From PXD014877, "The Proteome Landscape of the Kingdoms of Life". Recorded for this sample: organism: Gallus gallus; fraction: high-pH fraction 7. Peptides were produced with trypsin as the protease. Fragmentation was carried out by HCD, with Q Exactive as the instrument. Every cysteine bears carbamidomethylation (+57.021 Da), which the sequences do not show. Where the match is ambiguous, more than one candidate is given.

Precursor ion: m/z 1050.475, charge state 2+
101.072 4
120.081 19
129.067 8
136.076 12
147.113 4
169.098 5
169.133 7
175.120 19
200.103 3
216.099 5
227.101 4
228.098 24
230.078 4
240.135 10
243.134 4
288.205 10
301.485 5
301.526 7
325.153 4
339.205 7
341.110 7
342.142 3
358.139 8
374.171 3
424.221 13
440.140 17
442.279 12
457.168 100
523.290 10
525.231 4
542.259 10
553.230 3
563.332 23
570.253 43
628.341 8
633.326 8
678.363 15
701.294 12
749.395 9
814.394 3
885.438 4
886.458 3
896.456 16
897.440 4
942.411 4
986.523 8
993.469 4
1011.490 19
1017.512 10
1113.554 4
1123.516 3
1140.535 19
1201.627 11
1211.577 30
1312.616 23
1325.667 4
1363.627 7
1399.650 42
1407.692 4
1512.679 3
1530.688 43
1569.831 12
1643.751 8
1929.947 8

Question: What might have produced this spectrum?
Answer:
1. [Acetyl]-GQNDIMSTAEDFADQFLR | 99%

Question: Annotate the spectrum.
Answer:
  175.120 y1
  288.205 y2
  563.332 y4
  678.363 y5
  749.395 y6
  896.456 y7
  1011.490 y8
  1140.535 y9
  1211.577 y10
  1312.616 y11
  1399.650 y12
  1530.688 y13
  228.098 b2
  342.142 b3
  457.168 b4
  570.253 b5
  701.294 b6
  993.469 y8-H2O
  1123.516 y9-NH3
  1512.679 y13-H2O
  440.140 b4-NH3
  553.230 b5-NH3
  942.411 b9-H2O
  200.103 a2
  542.259 a5
  230.078 int. ND
  358.139 int. QND
  101.072 Q immonium
  120.081 F immonium

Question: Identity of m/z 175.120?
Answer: The peak at m/z 175.120 is y1: the last residue (R), charge 1+.

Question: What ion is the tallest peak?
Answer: Assignment for m/z 457.168: b4, i.e. the first 4 residues (GQND), charge 1+.